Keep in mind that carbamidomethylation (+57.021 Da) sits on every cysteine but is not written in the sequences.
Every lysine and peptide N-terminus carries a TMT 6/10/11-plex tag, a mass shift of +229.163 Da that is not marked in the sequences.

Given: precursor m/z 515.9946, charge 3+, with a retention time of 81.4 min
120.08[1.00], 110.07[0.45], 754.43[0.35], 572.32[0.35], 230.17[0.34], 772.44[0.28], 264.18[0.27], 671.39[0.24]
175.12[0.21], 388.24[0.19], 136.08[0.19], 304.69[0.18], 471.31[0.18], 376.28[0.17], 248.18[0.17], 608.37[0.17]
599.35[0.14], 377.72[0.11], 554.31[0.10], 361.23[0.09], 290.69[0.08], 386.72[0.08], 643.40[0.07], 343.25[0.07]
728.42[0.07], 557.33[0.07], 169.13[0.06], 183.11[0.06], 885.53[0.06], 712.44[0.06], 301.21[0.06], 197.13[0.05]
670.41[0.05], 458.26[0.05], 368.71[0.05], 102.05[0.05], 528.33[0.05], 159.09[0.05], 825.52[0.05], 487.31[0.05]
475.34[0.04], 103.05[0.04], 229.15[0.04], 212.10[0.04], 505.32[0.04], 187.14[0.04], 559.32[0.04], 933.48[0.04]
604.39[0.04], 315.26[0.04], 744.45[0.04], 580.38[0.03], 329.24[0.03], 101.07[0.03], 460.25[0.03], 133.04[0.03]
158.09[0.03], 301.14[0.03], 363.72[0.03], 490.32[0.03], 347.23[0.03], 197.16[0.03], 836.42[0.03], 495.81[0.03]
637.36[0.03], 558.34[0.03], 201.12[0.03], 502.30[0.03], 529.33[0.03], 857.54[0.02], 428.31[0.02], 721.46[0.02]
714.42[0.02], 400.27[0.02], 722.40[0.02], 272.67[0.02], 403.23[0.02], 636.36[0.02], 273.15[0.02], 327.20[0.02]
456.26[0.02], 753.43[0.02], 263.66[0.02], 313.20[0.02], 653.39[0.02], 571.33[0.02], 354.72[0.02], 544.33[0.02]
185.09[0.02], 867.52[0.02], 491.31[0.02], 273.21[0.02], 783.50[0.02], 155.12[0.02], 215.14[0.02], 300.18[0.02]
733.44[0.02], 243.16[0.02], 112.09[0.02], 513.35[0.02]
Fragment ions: immonium Q (101.07); immonium H (110.07); immonium R-NH3 (112.09); y1-NH3 (158.09); y1 (175.12); tag ion (230.17); y5++ (300.18); b3++ (304.69); a1 (315.26); b1 (343.25); b4++ (361.23); y3 (403.23); b2 (471.31); y4 (502.30); y9-H2O++ (529.33); a3 (580.38); y5 (599.35); b3 (608.37); y6 (712.44); b4 (721.46); y7 (825.52)
ID: LQHLILPVLDR (99%)
Formula: C69[13C]4H125N18[15N]O17; Monoisotopic mass: 1544.9605 Da; Explained intensity: 28%; Bonds covered: 9 of 10; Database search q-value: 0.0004

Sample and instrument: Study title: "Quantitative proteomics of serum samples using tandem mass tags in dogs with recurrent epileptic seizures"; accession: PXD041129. The sample derives from Canis lupus. Recorded for this sample: material: serum. Protease used: trypsin. Source instrument: Q Exactive.